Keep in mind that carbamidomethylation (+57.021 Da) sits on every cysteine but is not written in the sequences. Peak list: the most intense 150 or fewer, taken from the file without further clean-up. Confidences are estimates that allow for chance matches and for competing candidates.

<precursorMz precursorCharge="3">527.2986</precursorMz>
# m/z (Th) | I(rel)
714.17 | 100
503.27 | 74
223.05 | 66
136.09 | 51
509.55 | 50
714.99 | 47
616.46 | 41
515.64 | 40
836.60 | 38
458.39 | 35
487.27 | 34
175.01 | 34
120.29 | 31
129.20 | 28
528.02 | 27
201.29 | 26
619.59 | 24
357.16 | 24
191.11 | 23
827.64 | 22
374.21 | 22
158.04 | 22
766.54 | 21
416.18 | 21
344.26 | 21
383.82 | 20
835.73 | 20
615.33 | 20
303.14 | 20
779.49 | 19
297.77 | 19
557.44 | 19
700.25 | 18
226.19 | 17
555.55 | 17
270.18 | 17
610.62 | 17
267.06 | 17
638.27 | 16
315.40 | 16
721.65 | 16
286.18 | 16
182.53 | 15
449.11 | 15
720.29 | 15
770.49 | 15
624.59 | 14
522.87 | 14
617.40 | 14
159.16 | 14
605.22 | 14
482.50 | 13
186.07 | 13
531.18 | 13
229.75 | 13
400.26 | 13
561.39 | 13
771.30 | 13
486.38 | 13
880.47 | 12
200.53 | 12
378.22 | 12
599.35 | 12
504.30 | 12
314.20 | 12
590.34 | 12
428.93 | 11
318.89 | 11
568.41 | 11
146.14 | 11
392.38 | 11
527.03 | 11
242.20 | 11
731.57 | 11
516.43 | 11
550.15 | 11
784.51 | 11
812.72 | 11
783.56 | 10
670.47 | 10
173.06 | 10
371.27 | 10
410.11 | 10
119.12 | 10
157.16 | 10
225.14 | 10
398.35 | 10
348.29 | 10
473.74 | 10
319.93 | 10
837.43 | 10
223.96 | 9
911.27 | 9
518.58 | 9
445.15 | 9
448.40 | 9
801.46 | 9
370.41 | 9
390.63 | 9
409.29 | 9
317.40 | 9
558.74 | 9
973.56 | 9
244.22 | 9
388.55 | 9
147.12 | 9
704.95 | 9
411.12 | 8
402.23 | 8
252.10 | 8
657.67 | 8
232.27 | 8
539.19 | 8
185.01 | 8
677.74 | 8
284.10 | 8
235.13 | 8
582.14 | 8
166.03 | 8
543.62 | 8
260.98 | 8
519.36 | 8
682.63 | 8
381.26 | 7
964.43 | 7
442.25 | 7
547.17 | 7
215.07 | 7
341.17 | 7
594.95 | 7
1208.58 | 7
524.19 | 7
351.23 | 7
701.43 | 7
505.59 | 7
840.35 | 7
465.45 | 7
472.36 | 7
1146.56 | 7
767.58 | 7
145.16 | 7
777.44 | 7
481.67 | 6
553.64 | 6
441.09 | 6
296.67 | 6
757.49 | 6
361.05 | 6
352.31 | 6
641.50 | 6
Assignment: GTKGAALTTYLSLAGR (very high, 99%)
Formula: C69H118N20O22; Monoisotopic mass: 1578.8730 Da; Precursor error: +0.6 ppm; Matched intensity: 17%; Backbone bonds with an ion: 10 of 15; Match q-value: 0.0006; Protein: Ribonuclease E (rne, A0AAX3WBP7)
Fragment ions: y5 (503.27); imm. Y (136.09); y6 (616.46); y1 (175.01); y4 (416.18); b4 (344.26); y3 (303.14); y7 (779.49); b8 (700.25); y6 isotope (617.40); y8 (880.47); b7 (599.35); y5 isotope (504.30); b9 (801.46); y2 (232.27); b10 (964.43); y2-NH3 (215.07); b8 isotope (701.43); b12-H2O (1146.56)

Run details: The sample analysed here came from Methylorubrum extorquens PA1. Conditions of this sample: strain: PA1; material: bacterial cells. The digest was prepared with trypsin. These are HCD spectra acquired on Orbitrap Fusion. Fragment tolerance: 0.5 m/z.